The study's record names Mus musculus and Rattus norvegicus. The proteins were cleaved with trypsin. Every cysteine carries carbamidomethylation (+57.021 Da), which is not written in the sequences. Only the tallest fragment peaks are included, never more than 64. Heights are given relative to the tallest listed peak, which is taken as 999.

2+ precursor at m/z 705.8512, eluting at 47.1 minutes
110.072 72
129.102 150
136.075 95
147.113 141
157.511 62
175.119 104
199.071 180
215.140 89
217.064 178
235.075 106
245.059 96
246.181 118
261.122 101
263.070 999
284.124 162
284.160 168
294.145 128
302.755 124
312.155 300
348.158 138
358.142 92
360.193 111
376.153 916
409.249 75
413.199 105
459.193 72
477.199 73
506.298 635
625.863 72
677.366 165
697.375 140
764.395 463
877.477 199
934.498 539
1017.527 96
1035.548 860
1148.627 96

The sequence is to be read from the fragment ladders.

Neutral precursor mass: 1409.688 Da, from m/z 705.8512 at charge 2+.

From the C-terminus, the y series, with water plus one proton (19.018) as its origin:
y1 147.113: +128.095 = K
y2 246.181: +99.068 = V
y3 409.249: +163.068 = Y
y4 506.298: +97.049 = P
y6 677.366: +171.068 = perhaps G + N (order unknown)
y7 764.395: +87.029 = S
y8 877.477: +113.082 = L/I
y9 934.498: +57.021 = G
y10 1035.548: +101.050 = T
y11 1148.627: +113.079 = L/I
MH+ exceeds the last y ion by 262.07, corresponding to perhaps D + M(+15.99), or M + M (order unknown)

b series from the N-terminal end, starting value H+ (1.007):
b2 263.070: +262.063 = perhaps D + M(+15.99), or M + M (order unknown)
b3 376.153: +113.083 = L/I
b4 477.199: +101.046 = T

These steps get as far as <262.063>LTGLS<171.068>PYVK, leaving the gaps open. Leu and Ile weigh the same, so both are written L.

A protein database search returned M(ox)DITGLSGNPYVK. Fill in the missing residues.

M(ox)D accounts for the 262.063 gap (calc. 262.062).
GN accounts for the 171.068 gap (calc. 171.064).
Calculated mass 1409.686 Da; observed 1409.688 Da.

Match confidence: 0.99
Fragment assignments: [(129.102, "y1-H2O"), (136.075, "imm Y"), (147.113, "y1"), (199.071, "b2-CH4SO"), (215.140, "int. IT"), (235.075, "a2"), (245.059, "b2-H2O"), (246.181, "y2"), (261.122, "int. PY"), (263.070, "b2"), (312.155, "b3-CH4SO"), (348.158, "a3"), (358.142, "b3-H2O"), (360.193, "int. PYV"), (376.153, "b3"), (409.249, "y3"), (459.193, "b4-H2O"), (477.199, "b4"), (506.298, "y4"), (677.366, "y6"), (764.395, "y7"), (877.477, "y8"), (934.498, "y9"), (1017.527, "y10-H2O"), (1035.548, "y10"), (1148.627, "y11")]